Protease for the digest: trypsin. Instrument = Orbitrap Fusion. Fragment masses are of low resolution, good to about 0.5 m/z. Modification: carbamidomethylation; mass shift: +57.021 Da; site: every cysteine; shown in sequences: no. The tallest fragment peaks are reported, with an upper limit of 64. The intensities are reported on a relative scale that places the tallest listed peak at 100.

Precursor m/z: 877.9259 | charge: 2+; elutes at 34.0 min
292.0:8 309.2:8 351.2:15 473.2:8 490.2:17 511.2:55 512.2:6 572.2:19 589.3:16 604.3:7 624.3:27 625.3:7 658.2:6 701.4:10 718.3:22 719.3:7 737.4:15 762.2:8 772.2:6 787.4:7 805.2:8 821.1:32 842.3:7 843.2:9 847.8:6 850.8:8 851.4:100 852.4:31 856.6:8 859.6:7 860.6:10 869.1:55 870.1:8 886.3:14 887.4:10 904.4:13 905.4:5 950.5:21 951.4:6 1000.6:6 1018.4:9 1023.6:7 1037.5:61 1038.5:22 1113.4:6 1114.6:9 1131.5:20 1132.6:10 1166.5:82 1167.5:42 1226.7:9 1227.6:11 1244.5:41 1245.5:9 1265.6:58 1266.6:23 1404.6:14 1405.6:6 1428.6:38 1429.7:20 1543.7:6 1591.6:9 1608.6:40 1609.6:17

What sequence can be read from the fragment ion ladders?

The 2+ precursor ion, m/z 877.9259, has neutral mass 1753.837 Da.

y series read C-terminus first; origin at water plus a proton (19.018):
y 351.2: +332.2 = a gap, left open
y 511.2: +160.0 = C(+57.02)
y 624.3: +113.1 = L/I
y 737.4: +113.1 = L/I
y 851.4: +114.0 = N
y 950.5: +99.1 = V
y 1037.5: +87.0 = S
y 1166.5: +129.0 = E
y 1265.6: +99.1 = V
y 1428.6: +163.0 = Y
y 1543.7: +115.1 = D
Interval from the last y ion to the full peptide (MH+): 211.1 = a gap that fits N + P (order open)

Series: b; read from: N-terminus; start: a proton (1.007):
b 490.2: +489.2 = a gap, left open
b 589.3: +99.1 = V
b 718.3: +129.0 = E
b 805.2: +86.9 = S
b 904.4: +99.2 = V
b 1018.4: +114.0 = N
b 1131.5: +113.1 = L/I
b 1244.5: +113.0 = L/I
b 1404.6: +160.1 = C(+57.02)
b 1608.6: +204.0 = a gap that fits F + G, or G + M(+15.99) (order open)
From the final b ion to the whole peptide (MH+ minus water): 128.2 = K/Q

These singly charged ions give only part of the sequence: {211.1}DYVESVNLLC{204.0}(K/Q). Each L may be isoleucine.

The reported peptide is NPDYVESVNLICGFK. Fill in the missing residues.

- NP: calculated 211.096, observed 211.1
- GF: calculated 204.090, observed 204.0
The whole peptide comes to 1753.835 Da, against 1753.837 measured.

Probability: 0.99
Assigned peaks: 851.4 is y7; 1166.5 is y10; 1037.5 is y9; 1265.6 is y11; 869.1 is prec-H2O^2; 511.2 is y4; 1167.5 is y10 isotope; 1244.5 is b11; 1608.6 is b14; 1428.6 is y12; 821.1 is y14^2; 852.4 is y7 isotope; 624.3 is y5; 1266.6 is y11 isotope; 1038.5 is y9 isotope; 718.3 is b6; 950.5 is y8; 1131.5 is b10; 1429.7 is y12 isotope; 572.2 is b5-NH3; 1609.6 is b14 isotope; 490.2 is b4; 589.3 is b5; 737.4 is y6; 351.2 is y3; 1404.6 is b12; 886.3 is b8-H2O; 904.4 is b8; 1227.6 is b11-NH3; 1132.6 is b10 isotope; 1591.6 is b14-NH3; 1245.5 is b11 isotope; 1114.6 is b10-NH3; 1018.4 is b9; 309.2 is b3-H2O; 805.2 is b7; 473.2 is b4-NH3; 625.3 is y5 isotope; 787.4 is b7-H2O; 951.4 is y8 isotope; 1113.4 is b10-H2O; 772.2 is y13^2; 512.2 is y4 isotope; 1543.7 is y13; 1405.6 is b12 isotope; 905.4 is b8 isotope